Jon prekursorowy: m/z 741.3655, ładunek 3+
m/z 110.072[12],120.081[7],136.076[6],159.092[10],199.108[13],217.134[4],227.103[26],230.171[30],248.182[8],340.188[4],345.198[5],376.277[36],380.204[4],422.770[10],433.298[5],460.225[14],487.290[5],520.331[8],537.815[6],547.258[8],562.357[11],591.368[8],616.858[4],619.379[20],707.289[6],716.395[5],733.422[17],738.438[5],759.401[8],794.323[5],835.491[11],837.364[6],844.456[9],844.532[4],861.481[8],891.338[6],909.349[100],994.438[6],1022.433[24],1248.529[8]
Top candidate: (tmt)-N(deam)DSC(cam)SDLPEIQNGWK(tmt) (0.99)
Modified residues: a TMT 6/10/11-plex tag on the N-terminus, deamidation on N1, carbamidomethylation on C4 and a TMT 6/10/11-plex tag on K15; Monoisotopic mass: 2221.0727 Da; Error: +0.9 ppm; Intensity explained: 75%; Species: Mus musculus; Precursor neutral mass: 2221.075 Da; Stretches of unproven order: P8-E9
Assigned peaks: b6+ = 909.349, y1+ = 376.277, cleaved tag = 230.171, internal PE = 227.103, b7+ = 1022.433, y3+ = 619.379, y4+ = 733.422, b2+ = 460.225, internal PE-CO = 199.108, y2+ = 562.357, W immonium = 159.092, y5-NH3+ = 844.456, b3+ = 547.258, y5+ = 861.481, b9+ = 1248.529, b4+ = 707.289, a7+ = 994.438, b6-H2O+ = 891.338, b1+ = 345.198, y4-NH3+ = 716.395, b5+ = 794.323, internal LPE = 340.188

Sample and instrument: Source organism: Mus musculus. Sample details: strain: C57BL/6J; material: pancreatic islets.